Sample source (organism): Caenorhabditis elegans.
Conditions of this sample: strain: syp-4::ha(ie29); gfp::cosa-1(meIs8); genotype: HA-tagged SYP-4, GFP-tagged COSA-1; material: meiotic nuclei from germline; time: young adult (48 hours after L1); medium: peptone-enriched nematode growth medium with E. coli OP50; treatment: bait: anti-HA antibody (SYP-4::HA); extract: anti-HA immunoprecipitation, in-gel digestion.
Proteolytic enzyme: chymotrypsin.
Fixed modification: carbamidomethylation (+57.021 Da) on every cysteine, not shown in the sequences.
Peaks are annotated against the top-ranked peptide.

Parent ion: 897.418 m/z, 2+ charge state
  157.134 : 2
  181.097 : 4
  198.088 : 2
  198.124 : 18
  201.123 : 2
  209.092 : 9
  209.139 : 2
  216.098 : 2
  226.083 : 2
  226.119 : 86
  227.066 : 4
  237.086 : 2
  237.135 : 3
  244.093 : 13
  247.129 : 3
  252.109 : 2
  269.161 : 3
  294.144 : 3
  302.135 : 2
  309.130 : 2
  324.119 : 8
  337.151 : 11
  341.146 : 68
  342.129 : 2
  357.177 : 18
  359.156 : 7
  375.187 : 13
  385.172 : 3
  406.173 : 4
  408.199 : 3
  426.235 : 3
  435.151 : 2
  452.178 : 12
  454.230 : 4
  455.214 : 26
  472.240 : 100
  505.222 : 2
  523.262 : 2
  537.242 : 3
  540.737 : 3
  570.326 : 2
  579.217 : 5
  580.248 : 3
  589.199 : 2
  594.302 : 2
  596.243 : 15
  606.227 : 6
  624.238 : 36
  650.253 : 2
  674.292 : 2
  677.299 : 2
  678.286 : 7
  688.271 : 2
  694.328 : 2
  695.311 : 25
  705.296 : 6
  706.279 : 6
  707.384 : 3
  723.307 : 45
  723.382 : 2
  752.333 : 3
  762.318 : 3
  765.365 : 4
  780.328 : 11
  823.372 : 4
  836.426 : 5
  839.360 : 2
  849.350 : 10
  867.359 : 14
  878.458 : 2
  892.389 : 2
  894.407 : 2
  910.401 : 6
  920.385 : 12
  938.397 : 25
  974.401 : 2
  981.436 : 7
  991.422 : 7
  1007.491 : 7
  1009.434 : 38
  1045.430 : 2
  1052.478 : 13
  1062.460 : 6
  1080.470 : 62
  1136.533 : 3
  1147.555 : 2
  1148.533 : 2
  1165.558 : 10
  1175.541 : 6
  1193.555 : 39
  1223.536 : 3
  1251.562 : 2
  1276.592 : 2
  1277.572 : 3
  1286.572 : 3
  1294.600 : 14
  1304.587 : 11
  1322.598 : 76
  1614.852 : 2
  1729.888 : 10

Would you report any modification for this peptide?
Negative.

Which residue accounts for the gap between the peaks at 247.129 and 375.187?
The gap amounts to 128.058; the matching residue is glutamine (Q) at residue mass 128.059.

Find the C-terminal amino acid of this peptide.
L/I (leucine or isoleucine).

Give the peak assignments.
198.088: int(GSA-18)
198.124: int(PQ-28)
209.139: int(HV-28)
216.098: int(GSA)
226.119: int(PQ)
237.135: int(HV)
244.093: int(QD)
247.129: y2
252.109: int(NH)
309.130: int(GNH)
341.146: int(PQD)
357.177: y3-18
375.187: y3
408.199: int(GNHV)
454.230: y4-18
455.214: y4-17
472.240: y4
505.222: b11^2+
540.737: b12^2+
596.243: a6
606.227: b6-18
624.238: b6
695.311: a7
705.296: b7-18
706.279: b7-17
723.307: b7
752.333: a8
762.318: b8-18
780.328: b8
839.360: a9
849.350: b9-18
867.359: b9
910.401: a10
920.385: b10-18
938.397: b10
981.436: a11
991.422: b11-18
1009.434: b11
1052.478: a12
1062.460: b12-18
1080.470: b12
1165.558: a13
1175.541: b13-18
1193.555: b13
1294.600: a14
1304.587: b14-18
1322.598: b14

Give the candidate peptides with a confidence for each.
GEEGNHVGSAAALEPQDL (fairly high, 90%); alternatively GEGENHVGSAAALEPQDL (very low, 10%)
Two adjacent residues could be the other way round.